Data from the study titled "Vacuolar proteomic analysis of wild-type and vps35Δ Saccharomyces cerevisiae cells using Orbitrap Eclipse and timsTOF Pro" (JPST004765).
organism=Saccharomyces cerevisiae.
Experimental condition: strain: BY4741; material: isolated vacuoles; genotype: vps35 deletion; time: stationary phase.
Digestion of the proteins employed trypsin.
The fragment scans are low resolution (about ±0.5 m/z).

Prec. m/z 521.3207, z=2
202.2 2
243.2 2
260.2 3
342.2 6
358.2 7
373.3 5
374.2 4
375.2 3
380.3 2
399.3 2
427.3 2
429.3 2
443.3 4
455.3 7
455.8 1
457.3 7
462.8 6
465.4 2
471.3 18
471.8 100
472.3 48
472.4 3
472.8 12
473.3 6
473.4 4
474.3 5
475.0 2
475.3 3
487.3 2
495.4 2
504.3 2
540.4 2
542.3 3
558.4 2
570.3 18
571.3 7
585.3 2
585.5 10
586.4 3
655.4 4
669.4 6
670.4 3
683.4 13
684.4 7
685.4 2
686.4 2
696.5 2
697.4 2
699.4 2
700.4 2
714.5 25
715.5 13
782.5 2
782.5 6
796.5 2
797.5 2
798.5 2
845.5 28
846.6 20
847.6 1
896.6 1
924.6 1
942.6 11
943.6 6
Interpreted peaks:
y2 +IK	260.2
y3 +I	373.3
y4 +V	472.3
y5 +L	585.5
y6 +E	714.5
y7 +M	845.5
y8 +P	942.6
y8(2+)	471.8
b4	457.3
b5 +L	570.3
b6 +V	669.4
b7 +I	782.5
y4-17	455.3
a5	542.3
b5 iso1	571.3
y5 iso1	586.4
b6 iso1	670.4
y6 iso1	715.5
y8 iso1	943.6
Best hit: VPMELVIIK [99%]
Modifications: none | Precursor error: -3.4 ppm | Backbone bonds with an ion: 7 of 8 | Protein's organism: Saccharomyces cerevisiae | Order not fixed by the main ion series: I8-K9